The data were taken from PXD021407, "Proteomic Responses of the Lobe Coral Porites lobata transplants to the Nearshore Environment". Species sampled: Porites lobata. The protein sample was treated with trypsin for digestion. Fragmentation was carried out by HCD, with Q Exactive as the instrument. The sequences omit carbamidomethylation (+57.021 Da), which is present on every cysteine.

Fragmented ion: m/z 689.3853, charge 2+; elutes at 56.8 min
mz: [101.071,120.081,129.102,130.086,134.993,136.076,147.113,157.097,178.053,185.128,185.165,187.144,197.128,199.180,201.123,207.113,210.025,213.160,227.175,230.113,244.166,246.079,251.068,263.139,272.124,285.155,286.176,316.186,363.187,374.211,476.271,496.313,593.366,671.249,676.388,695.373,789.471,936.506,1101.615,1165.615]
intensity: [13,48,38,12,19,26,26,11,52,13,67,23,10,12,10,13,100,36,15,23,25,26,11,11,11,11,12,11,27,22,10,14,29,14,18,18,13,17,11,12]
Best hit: LVTQM[+15.9949]LSLISEK
Posterior probability: 0.99
Calculated mass: 1376.7585 Da | Precursor error: -1.8 ppm | Intensity explained: 34% | Backbone bonds with an ion: 7 of 11 | From protein: Glycosyltransferase (PLOB_00009608, A0ABN8QT91) | Residues: 382-393 | Order not fixed by the main ion series: L1-V2, T3-Q4, S7-L8, S10-E11
What each peak is:
| m/z | ion |
|---|---|
| 147.11 | y1 |
| 363.19 | y3 |
| 476.27 | y4 |
| 676.39 | y6 |
| 789.47 | y7 |
| 936.51 | y8 |
| 1165.62 | y10 |
| 213.16 | b2 |
| 129.10 | y1-18 |
| 130.09 | y1-17 |
| 1101.62 | y10-64 |
| 185.17 | a2 |
| 101.07 | immonium Q |